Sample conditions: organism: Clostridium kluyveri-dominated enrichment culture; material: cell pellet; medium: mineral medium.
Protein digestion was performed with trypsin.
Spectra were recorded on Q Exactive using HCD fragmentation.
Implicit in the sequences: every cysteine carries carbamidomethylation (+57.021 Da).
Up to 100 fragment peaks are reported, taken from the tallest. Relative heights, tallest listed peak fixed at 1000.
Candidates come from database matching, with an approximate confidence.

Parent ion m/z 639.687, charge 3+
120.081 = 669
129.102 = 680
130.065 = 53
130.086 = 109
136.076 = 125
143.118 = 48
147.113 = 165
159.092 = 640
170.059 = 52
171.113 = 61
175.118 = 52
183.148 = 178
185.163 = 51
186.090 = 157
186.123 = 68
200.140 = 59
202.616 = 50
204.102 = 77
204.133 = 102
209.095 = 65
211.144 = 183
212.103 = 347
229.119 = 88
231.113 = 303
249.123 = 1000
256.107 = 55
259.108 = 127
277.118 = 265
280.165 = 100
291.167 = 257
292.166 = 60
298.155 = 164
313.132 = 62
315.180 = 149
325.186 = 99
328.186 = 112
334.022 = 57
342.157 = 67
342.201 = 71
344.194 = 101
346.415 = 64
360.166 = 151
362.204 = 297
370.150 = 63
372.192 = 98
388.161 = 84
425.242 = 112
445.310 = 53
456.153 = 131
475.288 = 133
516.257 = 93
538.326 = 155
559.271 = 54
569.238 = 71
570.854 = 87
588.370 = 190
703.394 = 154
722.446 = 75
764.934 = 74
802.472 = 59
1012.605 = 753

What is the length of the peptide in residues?
The peptide has 18 residues.

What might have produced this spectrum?
EFLGGSWKPLVDLIASGK 99%

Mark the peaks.
120.08 = F immonium; 129.10 = y1-H2O; 130.09 = y1-NH3; 143.12 = LG-CO internal; 147.11 = y1; 159.09 = W immonium; 171.11 = LG internal; 183.15 = PL-CO internal; 186.12 = y2-H2O; 204.13 = y2; 211.14 = PL internal; 229.12 = DL internal; 249.12 = a2; 259.11 = b2-H2O; 277.12 = b2; 291.17 = y3; 315.18 = WK internal; 328.19 = LVD internal; 342.20 = DLI internal; 344.19 = y4-H2O; 362.20 = y4; 372.19 = b3-H2O; 388.16 = GGSW internal; 425.24 = PLVD internal; 475.29 = y5; 538.33 = PLVDL internal; 570.85 = y11^2; 588.37 = y6; 703.39 = y7; 802.47 = y8; 1012.61 = y10

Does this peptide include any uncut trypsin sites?
No missed sites.

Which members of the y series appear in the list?
y1, y2, y3, y4, y5, y6, y7, y8, y10 and y11.